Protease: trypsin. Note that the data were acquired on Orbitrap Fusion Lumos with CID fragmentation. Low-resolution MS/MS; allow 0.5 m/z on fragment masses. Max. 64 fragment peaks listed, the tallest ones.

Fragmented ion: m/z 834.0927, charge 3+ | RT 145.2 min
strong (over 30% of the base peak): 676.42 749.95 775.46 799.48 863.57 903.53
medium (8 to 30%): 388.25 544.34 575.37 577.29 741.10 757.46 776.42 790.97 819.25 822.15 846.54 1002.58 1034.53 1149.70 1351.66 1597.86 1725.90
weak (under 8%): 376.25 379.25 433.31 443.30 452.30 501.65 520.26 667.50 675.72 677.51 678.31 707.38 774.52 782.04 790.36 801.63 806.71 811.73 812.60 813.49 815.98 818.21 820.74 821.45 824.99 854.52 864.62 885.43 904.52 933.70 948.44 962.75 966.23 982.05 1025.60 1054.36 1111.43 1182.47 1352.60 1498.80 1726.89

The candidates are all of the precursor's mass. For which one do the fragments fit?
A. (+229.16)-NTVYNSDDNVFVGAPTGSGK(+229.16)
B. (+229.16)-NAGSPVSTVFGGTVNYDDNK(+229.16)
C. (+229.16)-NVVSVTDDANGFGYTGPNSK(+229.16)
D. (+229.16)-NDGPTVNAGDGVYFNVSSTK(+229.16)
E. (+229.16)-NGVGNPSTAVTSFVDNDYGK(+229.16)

Candidate A.

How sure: 0.99
Assignments:
m/z 376.25: y1
m/z 388.25: y6 2+
m/z 433.31: y2
m/z 452.30: y8 2+
m/z 520.26: y3
m/z 544.34: b3
m/z 575.37: y10 2+
m/z 577.29: y4
m/z 667.50: b10-H2O 2+
m/z 676.42: b10 2+
m/z 678.31: y5
m/z 707.38: b4
m/z 741.10: b11-H2O 2+
m/z 749.95: b11 2+
m/z 757.46: y6-H2O
m/z 775.46: y6
m/z 776.42: y6 isotope
m/z 790.36: b12-H2O 2+
m/z 799.48: b12 2+
m/z 819.25: b13-H2O 2+
m/z 821.45: b5
m/z 846.54: y7
m/z 854.52: b14-H2O 2+
m/z 863.57: b14 2+
m/z 885.43: y8-H2O
m/z 903.53: y8
m/z 904.52: y8 isotope
m/z 982.05: b17-H2O 2+
m/z 1002.58: y9
m/z 1025.60: b18-H2O 2+
m/z 1034.53: b18 2+
m/z 1149.70: y10
m/z 1351.66: b10
m/z 1352.60: b10 isotope
m/z 1498.80: b11
m/z 1597.86: b12
m/z 1725.90: b14
m/z 1726.89: b14 isotope